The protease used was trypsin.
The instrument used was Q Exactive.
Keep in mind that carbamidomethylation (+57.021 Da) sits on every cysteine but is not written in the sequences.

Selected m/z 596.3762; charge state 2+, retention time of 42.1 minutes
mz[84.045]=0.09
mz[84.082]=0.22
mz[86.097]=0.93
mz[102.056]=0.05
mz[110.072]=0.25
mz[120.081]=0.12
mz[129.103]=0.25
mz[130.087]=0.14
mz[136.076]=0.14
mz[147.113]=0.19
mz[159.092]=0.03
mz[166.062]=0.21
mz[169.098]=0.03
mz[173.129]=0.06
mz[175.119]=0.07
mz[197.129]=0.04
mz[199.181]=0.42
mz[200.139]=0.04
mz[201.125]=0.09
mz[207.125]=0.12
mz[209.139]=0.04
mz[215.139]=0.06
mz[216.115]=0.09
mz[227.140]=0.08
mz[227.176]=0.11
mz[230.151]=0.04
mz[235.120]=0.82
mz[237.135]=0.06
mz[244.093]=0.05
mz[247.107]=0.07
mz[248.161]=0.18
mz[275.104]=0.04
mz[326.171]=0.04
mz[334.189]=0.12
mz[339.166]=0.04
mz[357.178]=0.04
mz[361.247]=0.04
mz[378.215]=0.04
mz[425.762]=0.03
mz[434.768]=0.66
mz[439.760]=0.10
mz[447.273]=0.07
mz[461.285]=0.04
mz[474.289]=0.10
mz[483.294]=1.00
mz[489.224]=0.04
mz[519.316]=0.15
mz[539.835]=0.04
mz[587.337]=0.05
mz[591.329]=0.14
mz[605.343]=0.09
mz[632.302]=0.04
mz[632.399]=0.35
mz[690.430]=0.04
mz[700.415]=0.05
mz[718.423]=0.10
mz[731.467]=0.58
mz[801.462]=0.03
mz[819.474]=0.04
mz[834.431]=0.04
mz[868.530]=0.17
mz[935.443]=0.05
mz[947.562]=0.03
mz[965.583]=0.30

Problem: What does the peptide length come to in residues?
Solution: Number of residues: 11.

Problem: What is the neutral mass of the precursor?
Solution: 1190.738 Da, from (m/z − 1.00728) × 2.

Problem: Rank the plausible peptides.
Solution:
- LLPHVLGTLTK: almost certain, 99%

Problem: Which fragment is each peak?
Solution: 147.113: y1 | 248.161: y2 | 361.247: y3 | 519.316: y5 | 632.399: y6 | 731.467: y7 | 868.530: y8 | 434.768: y8++ | 965.583: y9 | 483.294: y9++ | 539.835: y10++ | 227.176: b2 | 461.285: b4 | 129.103: y1-H2O | 130.087: y1-NH3 | 230.151: y2-H2O | 425.762: y8-H2O++ | 947.562: y9-H2O | 474.289: y9-H2O++ | 199.181: a2 | 197.129: TL-H2O internal | 207.125: PH-CO internal | 209.139: HV-CO internal | 215.139: TL internal | 235.120: PH internal | 237.135: HV internal | 334.189: PHV internal | 447.273: LPHV internal | 605.343: PHVLGT internal | 84.082: K-NH3 immonium | 86.097: L/I immonium | 110.072: H immonium

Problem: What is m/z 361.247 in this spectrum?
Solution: It is y3 at m/z 361.247: the last 3 residues (LTK), charge 1+.

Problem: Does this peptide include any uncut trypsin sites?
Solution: No missed cleavages.

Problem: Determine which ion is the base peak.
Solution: The signal at m/z 483.294 corresponds to y9++, namely the last 9 residues (PHVLGTLTK), charge 2+.

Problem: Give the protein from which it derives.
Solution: Methyltransferase type 11 domain-containing protein (FUG_LOCUS35077, A0A2H3FJC3, Gibberella zeae), residues 293 to 303.